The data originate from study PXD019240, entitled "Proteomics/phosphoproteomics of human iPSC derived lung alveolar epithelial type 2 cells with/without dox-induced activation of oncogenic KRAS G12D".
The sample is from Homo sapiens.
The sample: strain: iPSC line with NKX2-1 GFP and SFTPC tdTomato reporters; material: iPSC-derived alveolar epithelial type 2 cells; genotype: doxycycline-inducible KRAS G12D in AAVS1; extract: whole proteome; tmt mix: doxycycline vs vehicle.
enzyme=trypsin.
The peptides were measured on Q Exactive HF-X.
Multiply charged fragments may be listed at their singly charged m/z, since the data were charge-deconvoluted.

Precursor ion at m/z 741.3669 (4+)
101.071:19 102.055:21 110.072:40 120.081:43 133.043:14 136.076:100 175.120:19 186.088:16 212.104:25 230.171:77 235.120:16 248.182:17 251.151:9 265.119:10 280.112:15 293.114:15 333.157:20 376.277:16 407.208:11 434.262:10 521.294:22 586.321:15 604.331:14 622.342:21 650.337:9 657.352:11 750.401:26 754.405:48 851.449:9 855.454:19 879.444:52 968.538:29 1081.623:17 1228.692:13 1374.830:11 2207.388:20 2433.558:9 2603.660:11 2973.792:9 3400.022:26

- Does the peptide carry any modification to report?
  Yes. Modification list: a TMT 6/10/11-plex tag on the N-terminus and carbamidomethylation on C10.

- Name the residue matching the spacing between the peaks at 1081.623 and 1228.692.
  The gap amounts to 147.069; the matching residue is phenylalanine (F) at residue mass 147.068.

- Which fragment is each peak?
  y1 +R at 175.12 | y3 +MT at 407.21 | y5 +HI at 657.35 | y6 +P at 754.41 | y7 +T at 855.45 | y8 +L at 968.54 | y9 +I at 1081.62 | y10 +F at 1228.69 | b2 +[+229.1629]-FG at 434.26 | b3 +S at 521.29 | b4 +T at 622.34 | b5 +Q at 750.40 | b6 +E at 879.44 | b4-18 at 604.33 | a6 at 851.45 | GQ internal at 186.09 | PH internal at 235.12 | HI internal at 251.15 | EY-28 internal at 265.12 | EY internal at 293.11 | FGQ internal at 333.16 | immonium Q at 101.07 | immonium E at 102.06 | immonium H at 110.07 | immonium F at 120.08 | immonium C(cam) at 133.04 | immonium Y at 136.08 | intact tag at 230.17

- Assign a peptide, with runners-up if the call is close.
  [+229.1629]-FGSTQEYEAC[+57.0215]FGQFILTPHIMTR
Conf.: 99%

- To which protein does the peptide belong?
  Multifunctional protein CAD (CAD, P27708), residues 2152 to 2174.